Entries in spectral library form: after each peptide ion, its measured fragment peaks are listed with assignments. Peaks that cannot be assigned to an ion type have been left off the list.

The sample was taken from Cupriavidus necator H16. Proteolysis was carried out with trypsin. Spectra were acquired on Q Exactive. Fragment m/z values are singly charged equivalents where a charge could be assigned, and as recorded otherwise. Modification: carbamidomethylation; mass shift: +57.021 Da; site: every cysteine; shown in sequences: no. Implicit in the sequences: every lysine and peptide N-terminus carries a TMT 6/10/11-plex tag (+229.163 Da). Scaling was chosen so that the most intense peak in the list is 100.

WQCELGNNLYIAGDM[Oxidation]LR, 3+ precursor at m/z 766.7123
102.0562/13 = imm. E
136.0768/45 = imm. Y
158.0937/10 = y1-NH3
175.1203/77 = y1
230.1719/100 = tag ion
244.0945/8 = int AGD
271.1782/7 = y2-NH3
371.2426/11 = y3-CH4SO
416.2527/13 = b1
544.3116/31 = b2
614.3299/23 = y6-CH4SO
678.3248/13 = y6
704.3409/13 = b3
727.4153/20 = y7-CH4SO
791.4125/10 = y7
805.3887/11 = a4
833.3847/56 = b4
890.4768/24 = y8-CH4SO
946.4689/26 = b5
954.4726/8 = y8
1003.4806/10 = b6
1117.5300/10 = b7
1214.5518/16 = b8-NH3
1231.5750/26 = b8
1327.6461/8 = b9-NH3
1344.6589/17 = b9
Match confidence: near certain, 99%

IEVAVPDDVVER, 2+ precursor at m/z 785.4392
102.0562/4 = imm. E
112.0881/5 = imm. R-NH3
158.0937/4 = y1-NH3
175.1203/35 = y1
185.0936/3 = int PD-CO
201.1249/3 = int EV-CO
213.0887/3 = int PD
229.1199/4 = int EV
230.1719/72 = tag ion
287.1367/4 = y2-NH3
315.2614/15 = a1
328.1160/12 = int PDD
343.2566/19 = b1
427.1851/6 = int VPDD
444.3039/4 = a2
472.2994/25 = b2
502.3012/26 = y4
543.3723/7 = a3
571.3682/14 = b3
614.4111/3 = a4
617.3287/17 = y5
642.4048/26 = b4
741.4736/25 = b5
829.4077/13 = y7
928.4791/4 = y8
953.5554/5 = b7
999.5156/8 = y9
1068.5831/9 = b8
1098.5814/8 = y10
1167.6504/3 = b9
1209.6180/3 = y11-H2O
1227.6271/12 = y11
1569.8783/100 = precursor
Match confidence: near certain, 99%

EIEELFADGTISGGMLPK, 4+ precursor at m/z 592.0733
102.0560/6 = imm. E
104.0539/9 = imm. M
120.0817/60 = imm. F
159.0774/3 = int GT
187.0726/3 = int AD
201.1245/3 = int IS
202.0840/4 = int SGG
230.1716/26 = tag ion
237.1693/25 = y2^2
256.0940/5 = int DGT-H2O
274.1045/3 = int DGT
333.1242/2 = int SGGM
359.2146/6 = b1
376.2778/47 = y1
472.2986/8 = b2
473.3309/100 = y2
586.4144/5 = y3
601.3420/13 = b3
702.3854/6 = a4
730.3848/53 = b4
815.4758/5 = a5
843.4689/41 = b5
918.5273/4 = y7
990.5372/20 = b6
1061.5743/9 = b7
1176.5948/5 = b8
1316.6650/4 = b10-H2O
Match confidence: near certain, 99%

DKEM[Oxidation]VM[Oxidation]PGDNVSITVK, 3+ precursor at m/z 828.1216
230.1714/69 = tag ion
270.1098/7 = int PGD
345.1988/14 = b1
376.2773/73 = y1
384.1531/14 = int PGDN
475.3462/33 = y2
483.2230/8 = int PGDNV
576.3936/69 = y3
689.4778/28 = y4
776.5090/75 = y5
803.5066/19 = a3
831.5003/35 = b3
875.5773/11 = y6
914.5381/27 = b4-CH4SO
978.5372/20 = b4
989.6234/17 = y7
1013.6070/44 = b5-CH4SO
1049.6112/36 = a5
1077.6056/35 = b5
1160.6417/56 = b6-CH4SO
1224.6372/29 = b6
1258.7238/34 = y10
1429.7440/30 = b9-CH4SO
1493.7343/9 = b9
1543.7820/33 = b10-CH4SO
1607.7814/12 = b10
1642.8560/16 = b11-CH4SO
1729.8856/9 = b12-CH4SO
2482.3557/100 = precursor
Match confidence: near certain, 99%

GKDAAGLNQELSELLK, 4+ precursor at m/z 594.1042
101.0720/16 = imm. Q
102.0560/23 = imm. E
217.0831/10 = int SE
230.1713/50 = tag ion
242.1511/7 = int AGL
376.2774/100 = y1
457.2995/9 = y6-H2O^2
489.3616/70 = y2
602.4452/29 = y3
731.4860/13 = y4
759.4796/26 = b3
818.5195/24 = y5
830.5167/9 = b4
901.5540/17 = b5
958.5760/81 = b6
1043.6655/24 = a7
1071.6599/67 = b7
1185.7023/66 = b8
1285.7664/18 = a9
1313.7596/71 = b9
1425.7781/12 = b10-NH3
1555.8883/13 = b11
1624.9088/19 = b12-H2O
Match confidence: near certain, 99%

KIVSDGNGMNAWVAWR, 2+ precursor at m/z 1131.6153
112.0881/1 = imm. R-NH3
158.0935/1 = y1-NH3
159.0927/4 = imm. W
175.1199/11 = y1
230.1312/1 = int AW-CO
230.1714/20 = tag ion
258.1251/2 = int AW
344.1753/3 = y2-NH3
415.2119/1 = y3-NH3
432.2382/3 = y3
559.4385/3 = a1
587.4301/16 = b1
672.5215/2 = a2
700.5145/4 = b2
771.5916/1 = a3
799.5847/3 = b3
1001.6419/15 = b5
1090.5269/3 = y9
1229.7329/3 = b8
1261.5930/25 = y11
1360.7726/4 = b9
1463.6472/5 = y13
1474.8123/11 = b10
1545.8519/12 = b11
1562.7137/4 = y14
1675.8020/7 = y15
1731.9349/3 = b12
2262.2295/100 = precursor
Match confidence: near certain, 99%